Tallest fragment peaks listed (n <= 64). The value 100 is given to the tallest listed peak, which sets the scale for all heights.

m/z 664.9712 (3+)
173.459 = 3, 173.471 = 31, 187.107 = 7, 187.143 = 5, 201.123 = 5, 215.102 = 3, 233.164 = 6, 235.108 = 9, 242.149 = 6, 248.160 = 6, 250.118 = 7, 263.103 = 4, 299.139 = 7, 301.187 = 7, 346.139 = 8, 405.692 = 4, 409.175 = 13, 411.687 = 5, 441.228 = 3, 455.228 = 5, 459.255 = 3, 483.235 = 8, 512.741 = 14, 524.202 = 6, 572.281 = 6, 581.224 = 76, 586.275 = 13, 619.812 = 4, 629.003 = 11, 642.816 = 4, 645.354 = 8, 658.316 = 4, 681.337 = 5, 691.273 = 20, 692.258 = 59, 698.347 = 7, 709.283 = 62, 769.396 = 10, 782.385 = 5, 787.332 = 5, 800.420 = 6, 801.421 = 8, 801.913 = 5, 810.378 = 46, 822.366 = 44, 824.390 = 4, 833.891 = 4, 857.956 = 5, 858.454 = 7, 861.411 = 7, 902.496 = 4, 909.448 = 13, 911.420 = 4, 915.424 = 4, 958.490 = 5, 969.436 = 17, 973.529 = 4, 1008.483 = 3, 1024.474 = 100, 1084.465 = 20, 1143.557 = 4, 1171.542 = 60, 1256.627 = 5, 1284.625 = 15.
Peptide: YYRPTEVDFLQGDC[+58.0055]TK
Certainty: 0.99
Also possible: none close
PTMs: carboxymethylation on C14; Error: -0.9 ppm; Explained intensity: 78%; Precursor neutral mass: 1991.892 Da; Residues the ladder does not order: P4-T5, T15-K16
Labelled peaks:
248.160  y2 +TK
409.175  y3 +C[+58.0055]
524.202  y4 +D
581.224  y5 +G
709.283  y6 +Q
822.366  y7 +L
411.687  y7++
969.436  y8 +F
1084.465  y9 +D
833.891  y14++
915.424  y15++ +Y
483.235  b3 +YYR
681.337  b5 +PT
810.378  b6 +E
405.692  b6++
909.448  b7 +V
455.228  b7++
1024.474  b8 +D
512.741  b8++
1171.542  b9 +F
586.275  b9++
1284.625  b10 +L
642.816  b10++
691.273  y6-H2O
692.258  y6-NH3
346.139  y6-H2O++
299.139  a2
782.385  a6
1256.627  a10
187.107  int VD-CO
215.102  int VD
235.108  int DF-CO
242.149  int LQ
263.103  int DF

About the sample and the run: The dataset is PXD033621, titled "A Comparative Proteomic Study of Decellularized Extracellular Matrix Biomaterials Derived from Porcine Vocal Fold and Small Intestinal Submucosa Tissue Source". Organism: Sus scrofa. Sample conditions: material: vocal fold; treatment: decellularized. Enzyme used for proteolysis: trypsin. These spectra were measured on Orbitrap Fusion.